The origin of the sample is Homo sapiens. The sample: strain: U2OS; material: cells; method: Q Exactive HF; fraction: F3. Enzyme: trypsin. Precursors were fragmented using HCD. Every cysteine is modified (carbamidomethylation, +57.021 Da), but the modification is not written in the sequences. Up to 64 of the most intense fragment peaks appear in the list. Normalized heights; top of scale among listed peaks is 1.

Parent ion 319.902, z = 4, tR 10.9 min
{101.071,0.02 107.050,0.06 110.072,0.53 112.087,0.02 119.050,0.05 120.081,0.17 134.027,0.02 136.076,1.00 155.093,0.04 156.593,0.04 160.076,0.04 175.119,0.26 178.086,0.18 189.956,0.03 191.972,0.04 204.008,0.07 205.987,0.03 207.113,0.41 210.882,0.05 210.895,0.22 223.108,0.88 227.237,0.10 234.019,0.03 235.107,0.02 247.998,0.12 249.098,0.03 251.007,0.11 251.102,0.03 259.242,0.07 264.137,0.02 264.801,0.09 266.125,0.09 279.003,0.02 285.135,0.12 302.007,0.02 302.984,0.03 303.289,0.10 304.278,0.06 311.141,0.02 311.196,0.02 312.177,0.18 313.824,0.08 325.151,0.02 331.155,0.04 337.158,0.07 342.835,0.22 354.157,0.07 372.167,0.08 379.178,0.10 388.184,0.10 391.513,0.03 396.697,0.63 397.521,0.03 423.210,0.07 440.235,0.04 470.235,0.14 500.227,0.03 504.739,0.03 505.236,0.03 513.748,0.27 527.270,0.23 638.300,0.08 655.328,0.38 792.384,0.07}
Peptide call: SYSFHQSQHR
Confidence: confident
Elemental formula: C55H77N19O17
Explained intensity: 77%
Cleavages seen: 8 of 9
Protein match: Periphilin-1 (PPHLN1, Q8NEY8)
Residues: 161-170
Measured neutral mass: 1275.579 Da
Fragment assignments:
175.119	y1
312.177	y2
156.593	y2++
440.235	y3
527.270	y4
264.137	y4++
655.328	y5
792.384	y6
396.697	y6++
264.801	y6+++
470.235	y7++
313.824	y7+++
513.748	y8++
342.835	y8+++
251.102	b2
423.210	y3-NH3
638.300	y5-NH3
388.184	y6-NH3++
504.739	y8-H2O++
505.236	y8-NH3++
223.108	a2
207.113	int. SF-CO
235.107	int. SF
266.125	int. HQ
285.135	int. FH
354.157	int. SFH-H2O
372.167	int. SFH
500.227	int. SFHQ
101.071	immonium Q
110.072	immonium H
112.087	immonium R-NH3
120.081	immonium F
136.076	immonium Y